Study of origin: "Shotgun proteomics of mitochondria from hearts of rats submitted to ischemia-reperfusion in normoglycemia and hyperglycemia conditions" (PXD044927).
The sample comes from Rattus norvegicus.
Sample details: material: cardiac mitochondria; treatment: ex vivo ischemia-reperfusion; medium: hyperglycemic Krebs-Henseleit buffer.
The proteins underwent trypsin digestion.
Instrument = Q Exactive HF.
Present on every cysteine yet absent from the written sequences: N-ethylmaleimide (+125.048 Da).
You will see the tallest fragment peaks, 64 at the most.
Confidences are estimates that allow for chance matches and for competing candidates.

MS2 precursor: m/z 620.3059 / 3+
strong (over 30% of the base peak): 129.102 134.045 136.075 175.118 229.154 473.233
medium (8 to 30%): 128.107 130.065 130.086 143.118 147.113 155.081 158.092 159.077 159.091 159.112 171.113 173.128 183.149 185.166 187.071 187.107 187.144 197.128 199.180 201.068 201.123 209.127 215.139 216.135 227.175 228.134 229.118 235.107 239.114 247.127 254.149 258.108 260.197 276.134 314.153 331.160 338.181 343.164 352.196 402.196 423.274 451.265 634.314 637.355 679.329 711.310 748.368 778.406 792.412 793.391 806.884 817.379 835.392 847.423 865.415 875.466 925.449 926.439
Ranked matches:
1) SKDAAFQSVLTHVCLD - almost certain, 99%
Mods: only the fixed ones; Molecular formula: C81H127N21O27S; Monoisotopic mass: 1857.8931 Da; Matched intensity: 19%; Cleavages seen: 10 of 15; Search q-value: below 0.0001; Protein: Outer mitochondrial transmembrane helix translocase (Atad1, Q505J9); Protein positions: 346-361; Neutral mass: 1857.896 Da; Residues the ladder does not order: S1-K2, F6-Q7, L10-T11, H12-C14
Ion assignments:
134.045,y1
247.127,y2
711.310,y5
925.449,y7
216.135,b2
331.160,b3
402.196,b4
473.233,b5
748.368,b7
835.392,b8
806.884,b14^2
229.118,y2-H2O
817.379,b8-H2O
634.314,b12-H2O^2